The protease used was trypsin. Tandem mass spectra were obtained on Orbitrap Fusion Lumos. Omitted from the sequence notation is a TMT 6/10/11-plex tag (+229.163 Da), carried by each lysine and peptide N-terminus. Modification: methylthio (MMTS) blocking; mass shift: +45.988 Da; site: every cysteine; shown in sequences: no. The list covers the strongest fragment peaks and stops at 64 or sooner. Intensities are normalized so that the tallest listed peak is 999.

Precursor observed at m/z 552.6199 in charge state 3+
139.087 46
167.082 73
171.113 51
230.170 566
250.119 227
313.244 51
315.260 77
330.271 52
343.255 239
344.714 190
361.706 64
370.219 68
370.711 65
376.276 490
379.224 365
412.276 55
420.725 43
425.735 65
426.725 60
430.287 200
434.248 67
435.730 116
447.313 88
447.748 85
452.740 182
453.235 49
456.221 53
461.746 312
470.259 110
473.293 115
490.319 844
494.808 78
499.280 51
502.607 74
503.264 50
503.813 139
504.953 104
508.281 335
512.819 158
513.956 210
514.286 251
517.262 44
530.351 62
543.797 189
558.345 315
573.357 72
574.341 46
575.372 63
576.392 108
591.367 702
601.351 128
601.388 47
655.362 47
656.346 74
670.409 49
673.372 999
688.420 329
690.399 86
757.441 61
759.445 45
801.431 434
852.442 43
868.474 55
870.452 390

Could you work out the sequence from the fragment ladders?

With a charge of 3+, the precursor at m/z 552.6199 amounts to 1654.838 Da as a neutral molecule.

y ions read from the C-terminal end; the starting point is water plus a proton (19.018):
y1 376.276: +357.258 = K(+229.16)
y2 490.319: +114.043 = N
y3 591.367: +101.048 = T
y4 688.420: +97.053 = P
The whole peptide (MH+) lies 967.43 above the last y ion, matching a gap, left open

b series read N-terminus first; origin at a proton (1.007):
b1 343.255: +342.248 = L/I with the terminal +229.16
b2 430.287: +87.032 = S
b3 558.345: +128.058 = Q
b4 673.372: +115.027 = D
b5 801.431: +128.059 = Q

Given the precursor mass, the b ion at 801.431 and the y ion at 688.420 break bonds that are 167.00 apart: S(+79.97)

Result: ISQDQS(+79.97)PTNK, 1654.833 Da (calculated). The steps do not tell L from I, so the letters chosen there are not shown by the ladders.

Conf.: 99%
Fragment matches:
| m/z | ion |
|---|---|
| 230.170 | tag ion |
| 315.260 | a1 |
| 343.255 | b1 |
| 344.714 | y4(2+) |
| 376.276 | y1 |
| 379.224 | y5-H3PO4(2+) |
| 412.276 | b2-H2O |
| 430.287 | b2 |
| 473.293 | y2-NH3 |
| 490.319 | y2 |
| 530.351 | a3 |
| 558.345 | b3 |
| 573.357 | y3-H2O |
| 574.341 | y3-NH3 |
| 591.367 | y3 |
| 655.362 | b4-H2O |
| 656.346 | b4-NH3 |
| 670.409 | y4-H2O |
| 673.372 | b4 |
| 688.420 | y4 |
| 757.441 | y5-H3PO4 |
| 801.431 | b5 |
| 870.452 | b6-H3PO4 |